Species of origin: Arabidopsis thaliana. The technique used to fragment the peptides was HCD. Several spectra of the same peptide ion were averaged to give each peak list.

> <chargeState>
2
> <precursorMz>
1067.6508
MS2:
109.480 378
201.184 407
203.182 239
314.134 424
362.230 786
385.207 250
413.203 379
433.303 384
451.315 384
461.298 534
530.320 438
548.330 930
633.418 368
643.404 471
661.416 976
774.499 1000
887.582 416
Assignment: [iTRAQ8plex]-GVSLLLPTDVVVADK[iTRAQ8plex]
Confidence: near certain, 99%
Molecular formula: C83[13C]14H168N22[15N]2O28
Calculated monoisotopic mass: 2133.2870 Da
Explained intensity: 88%
Source protein: Phosphoglycerate kinase 1, chloroplastic (PGK1, Q9LD57)
Order not shown by the fragments: P7-D14
Annotation: 314.134 = internal-PTD; 362.230 = b1; 385.207 = internal-VVAD; 413.203 = internal-PTDV; 433.303 = a2; 451.315 = y1; 461.298 = b2; 530.320 = b3-H2O; 548.330 = b3; 633.418 = a4; 643.404 = b4-H2O; 661.416 = b4; 774.499 = b5; 887.582 = b6